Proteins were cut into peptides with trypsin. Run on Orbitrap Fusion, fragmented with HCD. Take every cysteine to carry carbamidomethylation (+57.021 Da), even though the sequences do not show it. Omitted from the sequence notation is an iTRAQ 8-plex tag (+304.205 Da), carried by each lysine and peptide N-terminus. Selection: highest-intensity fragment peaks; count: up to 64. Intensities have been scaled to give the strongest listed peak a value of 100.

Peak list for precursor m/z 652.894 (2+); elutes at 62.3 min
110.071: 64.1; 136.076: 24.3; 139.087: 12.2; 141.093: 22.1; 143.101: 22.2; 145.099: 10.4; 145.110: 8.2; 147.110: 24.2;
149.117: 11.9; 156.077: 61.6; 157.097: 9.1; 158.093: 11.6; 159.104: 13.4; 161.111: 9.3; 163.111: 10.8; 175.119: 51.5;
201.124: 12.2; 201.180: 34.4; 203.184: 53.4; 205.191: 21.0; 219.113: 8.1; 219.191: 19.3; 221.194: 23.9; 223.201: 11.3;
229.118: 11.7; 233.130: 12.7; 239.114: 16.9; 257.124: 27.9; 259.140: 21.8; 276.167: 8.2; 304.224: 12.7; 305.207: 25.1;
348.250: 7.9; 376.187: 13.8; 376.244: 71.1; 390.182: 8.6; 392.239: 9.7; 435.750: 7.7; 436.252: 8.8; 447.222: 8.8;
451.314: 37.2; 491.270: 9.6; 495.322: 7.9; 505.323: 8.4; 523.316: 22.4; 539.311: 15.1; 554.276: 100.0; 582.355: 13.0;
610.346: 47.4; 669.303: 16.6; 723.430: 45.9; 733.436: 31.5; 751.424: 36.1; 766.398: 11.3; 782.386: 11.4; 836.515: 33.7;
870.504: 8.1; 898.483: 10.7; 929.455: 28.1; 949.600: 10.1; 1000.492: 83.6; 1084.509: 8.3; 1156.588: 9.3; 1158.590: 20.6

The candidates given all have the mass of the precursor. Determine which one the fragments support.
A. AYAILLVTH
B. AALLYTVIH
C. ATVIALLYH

A, which is AYAILLVTH. b and y ions that find a matching peak: 9 for A, 3 for B and 2 for C.

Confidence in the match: secure
Peak identities: immonium H (110.071), immonium Y (136.076), y1 (156.077), y2-H2O (239.114), y2 (257.124), a1 (348.250), b1 (376.244), b2 (539.311), y5 (582.355), b3 (610.346), b4 (723.430), b5 (836.515), b6 (949.600)